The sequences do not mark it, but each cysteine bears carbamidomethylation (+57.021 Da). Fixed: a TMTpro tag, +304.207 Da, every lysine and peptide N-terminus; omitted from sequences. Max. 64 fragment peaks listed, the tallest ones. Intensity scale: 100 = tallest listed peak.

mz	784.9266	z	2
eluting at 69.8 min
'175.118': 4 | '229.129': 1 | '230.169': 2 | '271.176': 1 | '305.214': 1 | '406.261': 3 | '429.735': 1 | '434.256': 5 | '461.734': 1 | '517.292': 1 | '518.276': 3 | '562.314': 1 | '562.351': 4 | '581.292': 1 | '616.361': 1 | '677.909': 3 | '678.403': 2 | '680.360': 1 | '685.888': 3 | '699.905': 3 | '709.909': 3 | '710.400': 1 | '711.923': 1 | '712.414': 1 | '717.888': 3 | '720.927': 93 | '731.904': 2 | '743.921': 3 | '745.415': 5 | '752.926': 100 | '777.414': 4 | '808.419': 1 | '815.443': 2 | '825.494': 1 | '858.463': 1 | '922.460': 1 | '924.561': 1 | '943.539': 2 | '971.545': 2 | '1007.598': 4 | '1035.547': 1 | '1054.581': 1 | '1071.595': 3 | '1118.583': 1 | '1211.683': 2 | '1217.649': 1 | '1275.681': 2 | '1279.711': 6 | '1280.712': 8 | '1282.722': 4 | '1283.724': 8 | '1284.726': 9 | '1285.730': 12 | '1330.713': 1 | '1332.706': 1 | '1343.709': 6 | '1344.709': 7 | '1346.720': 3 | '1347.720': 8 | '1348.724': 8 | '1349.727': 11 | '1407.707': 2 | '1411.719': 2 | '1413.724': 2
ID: EM(ox)VQNLM(ox)VLR 90%
PTMs: oxidation on M2 and oxidation on M7; Precursor error: -0.0 ppm; Intensity explained: 35%; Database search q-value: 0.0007; From protein: Glucose-6-phosphate 1-dehydrogenase (G6PD, P11413); Position in protein: 206-215; Neutral mass: 1567.839 Da
Ion assignments:
175.118: y1
434.256: b1
581.292: b2
680.360: b3
808.419: b4
922.460: b5
1035.547: b6
271.176: y2-NH3
825.494: y7-CH4SO
924.561: y8-CH4SO
1071.595: y9-CH4SO
517.292: b2-CH4SO
616.361: b3-CH4SO
858.463: b5-CH4SO
971.545: b6-CH4SO
1118.583: b7-CH4SO
1217.649: b8-CH4SO
406.261: a1
752.926: p-CH4SO++
305.214: intact tag

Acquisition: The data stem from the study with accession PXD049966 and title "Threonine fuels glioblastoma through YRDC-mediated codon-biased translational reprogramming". The sample was taken from Homo sapiens. For digestion, trypsin was used. The measurements used Orbitrap Fusion Lumos as the mass spectrometer and HCD for fragmentation.